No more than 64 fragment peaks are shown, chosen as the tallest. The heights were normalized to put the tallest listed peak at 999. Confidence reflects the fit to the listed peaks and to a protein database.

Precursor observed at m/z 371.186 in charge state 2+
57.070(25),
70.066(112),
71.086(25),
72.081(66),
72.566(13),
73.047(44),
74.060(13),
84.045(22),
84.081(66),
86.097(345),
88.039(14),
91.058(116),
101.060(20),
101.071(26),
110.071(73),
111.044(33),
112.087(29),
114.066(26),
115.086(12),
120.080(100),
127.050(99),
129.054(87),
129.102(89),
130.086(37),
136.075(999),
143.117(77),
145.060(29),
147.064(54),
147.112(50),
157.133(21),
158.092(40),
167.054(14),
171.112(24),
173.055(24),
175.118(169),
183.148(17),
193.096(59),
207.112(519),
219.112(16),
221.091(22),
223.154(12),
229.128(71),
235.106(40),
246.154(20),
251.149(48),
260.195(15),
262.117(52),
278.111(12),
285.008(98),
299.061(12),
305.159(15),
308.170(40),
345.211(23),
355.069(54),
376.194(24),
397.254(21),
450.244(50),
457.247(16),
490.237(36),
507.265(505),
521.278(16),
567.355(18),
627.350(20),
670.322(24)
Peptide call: AYGGFAR (98%)
Matched intensity: 57%
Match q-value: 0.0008
Organism: Nitrospira moscoviensis
Stretches of unproven order: G4-F5
Fragment ions: {"y1+": 175.118, "y2+": 246.154, "y4+": 450.244, "y5+": 507.265, "y6+": 670.322, "b2+": 235.106, "y1-NH3+": 158.092, "y2-NH3+": 229.128, "y3-NH3+": 376.194, "y5-NH3+": 490.237, "a2+": 207.112, "internal YG-CO": 193.096, "internal FA": 219.112, "internal YG": 221.091, "internal GGF": 262.117, "internal YGG": 278.111, "imm(R-NH3)": 112.087, "imm(F)": 120.080, "imm(Y)": 136.075}

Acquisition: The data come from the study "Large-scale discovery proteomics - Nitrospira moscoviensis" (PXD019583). The sample was sourced from Nitrospira moscoviensis. Recorded for this sample: run type: fraction series; strain: M-1; genome: NZ_CP011801.1; material: cells; medium: NOB mineral salts medium with nitrite; setting: membrane bioreactor, steady state; extract: soluble protein fraction, high pH reversed-phase fractionated; fraction: high pH fraction 3. Cleaved with trypsin. Instrument: Q Exactive.